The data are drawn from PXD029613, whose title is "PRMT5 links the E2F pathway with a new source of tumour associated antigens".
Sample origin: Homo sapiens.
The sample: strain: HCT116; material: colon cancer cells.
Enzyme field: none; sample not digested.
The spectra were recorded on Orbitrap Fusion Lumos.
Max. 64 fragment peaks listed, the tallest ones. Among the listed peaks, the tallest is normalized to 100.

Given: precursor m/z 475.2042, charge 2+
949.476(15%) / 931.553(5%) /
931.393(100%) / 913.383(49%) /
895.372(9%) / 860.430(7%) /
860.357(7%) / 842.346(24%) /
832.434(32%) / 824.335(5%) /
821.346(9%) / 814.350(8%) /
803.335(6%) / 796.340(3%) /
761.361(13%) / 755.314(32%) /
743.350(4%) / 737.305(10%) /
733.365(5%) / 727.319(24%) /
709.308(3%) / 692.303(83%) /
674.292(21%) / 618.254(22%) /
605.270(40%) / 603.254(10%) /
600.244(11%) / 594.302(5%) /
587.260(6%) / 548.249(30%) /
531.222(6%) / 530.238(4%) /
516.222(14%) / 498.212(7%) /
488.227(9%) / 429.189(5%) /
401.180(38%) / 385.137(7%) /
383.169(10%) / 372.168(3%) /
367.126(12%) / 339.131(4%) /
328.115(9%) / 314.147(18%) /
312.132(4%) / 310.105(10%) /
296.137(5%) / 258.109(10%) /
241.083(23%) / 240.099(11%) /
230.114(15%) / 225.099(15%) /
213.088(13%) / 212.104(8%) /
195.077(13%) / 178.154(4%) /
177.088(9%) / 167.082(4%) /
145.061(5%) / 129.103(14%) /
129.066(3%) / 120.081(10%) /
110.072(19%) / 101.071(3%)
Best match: QESGFSHSA
Estimated confidence: near certain
Other candidates: none in contention
PTMs: none
Theoretical neutral mass: 948.3937 Da
Mass error: +0.1 ppm
Residues the ladder does not order: none
Marked peaks: {"a1+": 101.07, "imm(H)": 110.07, "imm(F)": 120.08, "int. SG": 145.06, "y2+": 177.09, "int. SH": 225.10, "a2+": 230.11, "b2-H2O+": 240.10, "b2-NH3+": 241.08, "b2+": 258.11, "y3-H2O+": 296.14, "int. SHS": 312.13, "y3+": 314.15, "b3-NH3+": 328.12, "int. FSH": 372.17, "y4-H2O+": 383.17, "b4-NH3+": 385.14, "y4+": 401.18, "int. GFSH": 429.19, "y5-H2O+": 530.24, "b5-H2O+": 531.22, "y5+": 548.25, "y6-H2O+": 587.26, "y6+": 605.27, "b6-H2O+": 618.25, "y7-H2O+": 674.29, "y7+": 692.30, "b7-H2O+": 755.31, "y8-H2O+": 803.34, "y8+": 821.35, "b8-H2O+": 842.35, "b8+": 860.36}